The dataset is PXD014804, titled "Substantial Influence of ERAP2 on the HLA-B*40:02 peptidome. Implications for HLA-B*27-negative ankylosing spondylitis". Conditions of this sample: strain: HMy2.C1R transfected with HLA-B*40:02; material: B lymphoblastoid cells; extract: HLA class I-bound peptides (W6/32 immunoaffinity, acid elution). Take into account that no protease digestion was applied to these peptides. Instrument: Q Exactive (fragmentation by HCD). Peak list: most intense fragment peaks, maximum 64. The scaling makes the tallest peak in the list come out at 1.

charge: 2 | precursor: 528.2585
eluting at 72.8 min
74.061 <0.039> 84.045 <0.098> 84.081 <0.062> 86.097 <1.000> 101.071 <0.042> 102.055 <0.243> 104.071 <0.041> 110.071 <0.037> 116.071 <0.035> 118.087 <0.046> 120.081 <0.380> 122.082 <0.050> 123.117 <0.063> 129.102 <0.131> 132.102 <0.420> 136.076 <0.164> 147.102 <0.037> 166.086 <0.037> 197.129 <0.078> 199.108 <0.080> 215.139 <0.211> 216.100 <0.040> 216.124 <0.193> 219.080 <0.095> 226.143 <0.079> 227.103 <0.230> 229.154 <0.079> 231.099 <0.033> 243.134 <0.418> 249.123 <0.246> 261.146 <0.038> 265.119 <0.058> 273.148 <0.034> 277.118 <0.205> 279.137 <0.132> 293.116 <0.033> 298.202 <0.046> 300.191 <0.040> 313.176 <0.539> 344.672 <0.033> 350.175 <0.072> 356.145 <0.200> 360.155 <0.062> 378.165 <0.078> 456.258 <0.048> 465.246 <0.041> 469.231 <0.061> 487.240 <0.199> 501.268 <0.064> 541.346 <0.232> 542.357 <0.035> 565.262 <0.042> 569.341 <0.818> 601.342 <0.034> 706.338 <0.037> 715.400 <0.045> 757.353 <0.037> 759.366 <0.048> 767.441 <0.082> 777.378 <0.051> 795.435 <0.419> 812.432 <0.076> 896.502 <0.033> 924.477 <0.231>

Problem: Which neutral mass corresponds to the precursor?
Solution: Evaluating 2 × (m/z − 1.00728) gives 1054.502 Da.

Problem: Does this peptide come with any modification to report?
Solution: Yes: oxidation on M8.

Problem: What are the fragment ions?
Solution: L/I immonium at 86.10; y1 at 132.10; F immonium at 120.08; a2 at 249.12; E immonium at 102.06; y2-CH4SO at 215.14; b2 at 277.12; y2 at 279.14; E-H2O immonium at 84.05; b3 at 378.17; y3 at 350.18; y5-CH4SO at 501.27; b3-H2O at 360.16; b7 at 777.38; b7-H2O at 759.37; y7-CH4SO at 715.40; Q immonium at 101.07; y5 at 565.26; T immonium at 74.06; b6 at 706.34

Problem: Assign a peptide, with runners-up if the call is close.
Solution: FETISQAM(ox)L
Probability correct: 0.99

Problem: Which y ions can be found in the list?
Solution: y1, y2, y3 and y5.

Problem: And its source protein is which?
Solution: Proteasome subunit beta type-3 (PSMB3, P49720), residues 164 to 172.

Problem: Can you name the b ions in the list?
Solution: b2, b3, b6 and b7.

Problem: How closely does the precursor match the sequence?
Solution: +1.8 ppm, based on a calculated m/z of 528.2575.